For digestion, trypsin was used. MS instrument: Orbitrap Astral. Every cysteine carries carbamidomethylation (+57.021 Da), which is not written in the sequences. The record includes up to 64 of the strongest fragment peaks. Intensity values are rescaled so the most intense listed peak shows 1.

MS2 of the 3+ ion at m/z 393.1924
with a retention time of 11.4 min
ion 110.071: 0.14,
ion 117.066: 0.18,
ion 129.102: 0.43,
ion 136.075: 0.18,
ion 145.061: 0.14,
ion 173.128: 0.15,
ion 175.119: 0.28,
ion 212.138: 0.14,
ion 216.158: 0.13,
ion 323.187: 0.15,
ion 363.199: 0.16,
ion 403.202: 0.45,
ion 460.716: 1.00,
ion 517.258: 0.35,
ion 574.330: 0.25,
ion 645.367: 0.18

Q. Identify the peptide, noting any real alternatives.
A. GSLDCAGVKDR
Chance of being right: 0.99

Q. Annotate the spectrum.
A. a2 at 117.07, b2 at 145.06, y1 at 175.12, y6^2+ at 323.19, y7^2+ at 403.20, y8^2+ at 460.72, y9^2+ at 517.26, y5 at 574.33, y6 at 645.37

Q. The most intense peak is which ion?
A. The peak at m/z 460.716 is assigned to y8^2+, which represents the last 8 residues (DCAGVKDR), charge 2+.

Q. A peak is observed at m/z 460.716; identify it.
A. m/z 460.716 is due to y8^2+, that is, the last 8 residues (DCAGVKDR), charge 2+.

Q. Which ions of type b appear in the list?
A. b2.

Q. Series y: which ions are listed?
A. y1, y5, y6, y7, y8 and y9.